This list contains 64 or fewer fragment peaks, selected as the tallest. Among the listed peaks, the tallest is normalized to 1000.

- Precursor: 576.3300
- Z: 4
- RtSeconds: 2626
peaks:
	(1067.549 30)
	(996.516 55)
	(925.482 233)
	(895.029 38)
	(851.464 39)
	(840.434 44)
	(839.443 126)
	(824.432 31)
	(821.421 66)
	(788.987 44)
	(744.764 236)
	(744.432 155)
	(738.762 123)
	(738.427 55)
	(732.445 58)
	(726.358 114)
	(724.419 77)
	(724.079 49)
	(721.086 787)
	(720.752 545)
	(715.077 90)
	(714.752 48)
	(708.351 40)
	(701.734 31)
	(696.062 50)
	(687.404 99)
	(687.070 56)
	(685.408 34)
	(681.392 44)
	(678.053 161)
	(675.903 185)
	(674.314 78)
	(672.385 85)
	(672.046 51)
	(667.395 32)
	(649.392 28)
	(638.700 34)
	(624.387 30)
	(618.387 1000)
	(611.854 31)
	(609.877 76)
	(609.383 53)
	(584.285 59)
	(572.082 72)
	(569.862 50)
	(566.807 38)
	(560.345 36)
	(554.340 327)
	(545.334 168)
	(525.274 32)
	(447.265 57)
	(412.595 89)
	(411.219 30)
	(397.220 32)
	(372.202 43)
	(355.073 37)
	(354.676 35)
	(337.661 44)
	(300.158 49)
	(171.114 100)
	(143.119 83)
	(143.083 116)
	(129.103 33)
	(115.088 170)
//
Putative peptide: AATNRPDIIDPAILRPGRLDK [90%]
PTMs: none
Precursor error: -0.4 ppm
Bonds covered: 10 of 20
From protein: Nuclear valosin-containing protein-like (NVL, O15381)
Location: 722-742
Order not fixed by the main ion series: N4-R5, P6-D7, A12-R15, P16-K21
Ions assigned: a2 at 115.09 | y1-18 at 129.10 | b2 at 143.08 | b7-18(2+) at 354.68 | int(TNR) at 372.20 | b8-18(2+) at 411.22 | y11(3+) at 412.60 | b10-18(2+) at 525.27 | y10(2+) at 569.86 | precursor-17(4+) at 572.08 | y11-18(2+) at 609.38 | y11-17(2+) at 609.88 | y11(2+) at 618.39 | y6-18 at 667.40 | y12(2+) at 675.90 | y6 at 685.41 | y18(3+) at 687.07 | y18(3+) 13C at 687.40 | b7-18 at 708.35 | y19(3+) at 720.75 | y19(3+) 13C at 721.09 | b7 at 726.36 | y13(2+) at 732.45 | y20(3+) at 744.43 | y20(3+) 13C at 744.76 | y14(2+) at 788.99 | b8 at 839.44 | y16(2+) at 895.03 | b10 at 1067.55

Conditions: Species sampled: Homo sapiens. The peptide ions were fragmented by HCD.